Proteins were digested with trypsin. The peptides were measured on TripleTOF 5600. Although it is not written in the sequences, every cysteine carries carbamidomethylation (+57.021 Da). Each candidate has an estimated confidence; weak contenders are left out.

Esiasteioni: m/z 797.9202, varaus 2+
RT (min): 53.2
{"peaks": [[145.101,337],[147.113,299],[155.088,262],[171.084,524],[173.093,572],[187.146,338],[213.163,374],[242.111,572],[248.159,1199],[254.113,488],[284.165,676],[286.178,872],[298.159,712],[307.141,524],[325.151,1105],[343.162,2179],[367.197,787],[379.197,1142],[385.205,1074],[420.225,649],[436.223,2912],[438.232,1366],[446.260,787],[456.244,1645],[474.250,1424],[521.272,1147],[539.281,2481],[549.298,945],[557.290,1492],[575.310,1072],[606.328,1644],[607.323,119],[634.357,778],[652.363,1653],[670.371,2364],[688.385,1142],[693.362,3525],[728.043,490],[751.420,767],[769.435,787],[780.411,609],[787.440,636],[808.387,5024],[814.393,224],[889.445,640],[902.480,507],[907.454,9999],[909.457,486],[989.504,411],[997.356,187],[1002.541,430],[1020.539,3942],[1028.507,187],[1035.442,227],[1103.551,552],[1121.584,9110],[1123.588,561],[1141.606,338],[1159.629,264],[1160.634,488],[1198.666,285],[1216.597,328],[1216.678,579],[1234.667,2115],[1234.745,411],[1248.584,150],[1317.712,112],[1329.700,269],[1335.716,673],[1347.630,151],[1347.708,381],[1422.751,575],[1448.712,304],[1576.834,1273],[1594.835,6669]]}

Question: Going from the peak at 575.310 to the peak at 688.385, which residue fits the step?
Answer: gap=113.075; residue=leucine or isoleucine (L/I); residue mass=113.084

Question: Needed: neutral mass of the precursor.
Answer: From (m/z − 1.00728) × 2 we get 1593.826 Da.

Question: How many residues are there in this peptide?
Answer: Residue count: 16.

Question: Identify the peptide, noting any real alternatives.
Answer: ATSTLTIVDSGIGMTK (prob. 0.99)

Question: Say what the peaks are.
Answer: 147.113 = y(1), 248.159 = y(2), 379.197 = y(3), 436.223 = y(4), 549.298 = y(5), 606.328 = y(6), 693.362 = y(7), 808.387 = y(8), 907.454 = y(9), 1020.539 = y(10), 1121.584 = y(11), 1234.667 = y(12), 1335.716 = y(13), 1422.751 = y(14), 173.093 = b(2), 474.250 = b(5), 575.310 = b(6), 688.385 = b(7), 902.480 = b(9), 989.504 = b(10), 1159.629 = b(12), 1448.712 = b(15), 889.445 = y(9)-H2O, 1002.541 = y(10)-H2O, 1216.678 = y(12)-H2O, 1317.712 = y(13)-H2O, 242.111 = b(3)-H2O, 343.162 = b(4)-H2O, 456.244 = b(5)-H2O, 557.290 = b(6)-H2O, 670.371 = b(7)-H2O, 769.435 = b(8)-H2O, 1028.507 = b(11)-H2O, 1141.606 = b(12)-H2O, 446.260 = a(5), 1594.835 = p

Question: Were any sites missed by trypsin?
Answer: No missed sites.

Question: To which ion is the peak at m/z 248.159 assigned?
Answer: At m/z 248.159: y(2), corresponding to the last 2 residues (TK), charge 1+.

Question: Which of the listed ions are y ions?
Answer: y1, y2, y3, y4, y5, y6, y7, y8, y9, y10, y11, y12, y13 and y14.

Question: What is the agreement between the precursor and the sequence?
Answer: We calculate m/z 797.9215, so the error is -1.6 ppm.